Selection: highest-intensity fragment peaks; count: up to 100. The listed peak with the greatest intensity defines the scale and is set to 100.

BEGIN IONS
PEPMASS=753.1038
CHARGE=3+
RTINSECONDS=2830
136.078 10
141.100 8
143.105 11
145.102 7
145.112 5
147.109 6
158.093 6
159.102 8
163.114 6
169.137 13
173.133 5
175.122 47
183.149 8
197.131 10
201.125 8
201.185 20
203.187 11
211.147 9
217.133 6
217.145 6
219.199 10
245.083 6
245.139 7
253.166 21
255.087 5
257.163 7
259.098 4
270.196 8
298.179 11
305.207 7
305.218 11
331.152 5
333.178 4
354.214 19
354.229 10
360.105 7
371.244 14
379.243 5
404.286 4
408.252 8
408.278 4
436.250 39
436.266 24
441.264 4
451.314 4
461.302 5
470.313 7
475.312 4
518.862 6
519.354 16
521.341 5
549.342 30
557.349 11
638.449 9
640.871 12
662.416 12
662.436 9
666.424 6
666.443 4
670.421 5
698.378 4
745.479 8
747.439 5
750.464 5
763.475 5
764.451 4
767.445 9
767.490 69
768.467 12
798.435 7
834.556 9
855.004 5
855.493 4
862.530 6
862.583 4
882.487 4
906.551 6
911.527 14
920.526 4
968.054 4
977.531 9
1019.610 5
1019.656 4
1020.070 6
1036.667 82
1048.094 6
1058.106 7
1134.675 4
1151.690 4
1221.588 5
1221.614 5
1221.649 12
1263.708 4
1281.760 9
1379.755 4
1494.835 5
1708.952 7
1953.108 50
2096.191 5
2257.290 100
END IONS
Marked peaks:
* 2257.290 = parent
* 1036.667 = y9
* 767.490 = y7
* 175.122 = y1
* 436.250 = b1
* 549.342 = b2
* 354.214 = y3-NH3
* 911.527 = y16++
* 371.244 = y3
* 640.871 = y11++
* 662.416 = b3
* 1221.649 = b8
* 557.349 = y5
* 298.179 = int PLS
* 197.131 = int VP
* 211.147 = int PL
* 408.252 = a1
* 183.149 = int PL-CO
* 201.125 = int TV
* 257.163 = y2-NH3
* 360.105 = int DED
* 1708.952 = y15
* 470.313 = y4
* 798.435 = y14++
* 862.530 = b5
* 158.093 = y1-NH3
* 906.551 = y8-NH3
* 763.475 = b4
* 750.464 = y7-NH3
* 521.341 = a2
* 670.421 = y6
* 1494.835 = y13
* 747.439 = parent-NH3+++
* 1263.708 = y11-NH3
* 1019.656 = y9-NH3
* 698.378 = y12++
* 1151.690 = y10
* 1134.675 = y10-NH3
Shortlist:
1. [iTRAQ8plex]-MLLTVDEDLRPLSVPVR: very strong
Mods: an iTRAQ 8-plex tag on the N-terminus
Chemical formula: C93[13C]7H173N26[15N]O29S
Theoretical neutral mass: 2256.2818 Da
Mass error: +3.4 ppm
Intensity explained: 55%
Neutral mass: 2256.290 Da

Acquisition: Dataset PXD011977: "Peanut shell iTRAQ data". Species of origin: Arachis hypogaea. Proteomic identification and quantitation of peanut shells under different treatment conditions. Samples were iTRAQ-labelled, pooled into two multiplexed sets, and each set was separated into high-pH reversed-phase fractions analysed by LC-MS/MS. Conditions of this sample: run type: fraction series; material: shell; extract: high-pH reversed-phase peptide fraction; itraq channels: mixed treatment conditions. Proteins were cut into peptides with trypsin. Source instrument: TripleTOF 5600.